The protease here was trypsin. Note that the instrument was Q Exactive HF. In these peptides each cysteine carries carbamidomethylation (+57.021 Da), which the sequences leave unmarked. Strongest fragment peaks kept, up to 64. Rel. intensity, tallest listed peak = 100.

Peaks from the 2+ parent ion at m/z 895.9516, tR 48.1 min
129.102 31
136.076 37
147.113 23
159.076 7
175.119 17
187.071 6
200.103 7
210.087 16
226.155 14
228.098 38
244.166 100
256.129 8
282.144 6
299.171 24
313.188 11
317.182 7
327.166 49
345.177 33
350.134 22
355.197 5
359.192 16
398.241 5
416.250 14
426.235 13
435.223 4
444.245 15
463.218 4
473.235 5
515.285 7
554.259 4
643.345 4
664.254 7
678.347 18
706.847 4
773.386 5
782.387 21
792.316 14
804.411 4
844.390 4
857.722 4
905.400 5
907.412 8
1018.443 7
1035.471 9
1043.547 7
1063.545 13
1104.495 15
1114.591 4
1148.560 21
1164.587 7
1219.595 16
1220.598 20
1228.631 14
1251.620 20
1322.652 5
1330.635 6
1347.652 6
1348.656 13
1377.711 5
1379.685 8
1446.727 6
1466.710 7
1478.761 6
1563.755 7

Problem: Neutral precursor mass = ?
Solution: Multiplying (m/z − 1.00728) by 2 gives a neutral mass of 1789.889 Da.

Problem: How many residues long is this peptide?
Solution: Its length is 17 residues.

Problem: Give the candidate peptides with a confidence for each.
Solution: ASSVVQALQNDYGVDPK, 99%

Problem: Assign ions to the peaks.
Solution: y1-H2O = 129.102, immonium Y = 136.076, y1 = 147.113, b2 = 159.076, internal QA = 200.103, y2-H2O = 226.155, b3-H2O = 228.098, y2 = 244.166, internal VQA = 299.171, internal QAL = 313.188, a4 = 317.182, b4-H2O = 327.166, b4 = 345.177, y3 = 359.192, internal VVQA = 398.241, a5 = 416.250, b5-H2O = 426.235, b5 = 444.245, y5 = 515.285, b7 = 643.345, y6 = 678.347, y8 = 907.412, y9-NH3 = 1018.443, y9 = 1035.471, y10 = 1148.560, y11 = 1219.595, y11 13C = 1220.598, y12-NH3 = 1330.635, y12 = 1347.652, y13 = 1446.727

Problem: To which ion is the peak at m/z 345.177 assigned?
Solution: Assignment for m/z 345.177: b4, i.e. the first 4 residues (ASSV), charge 1+.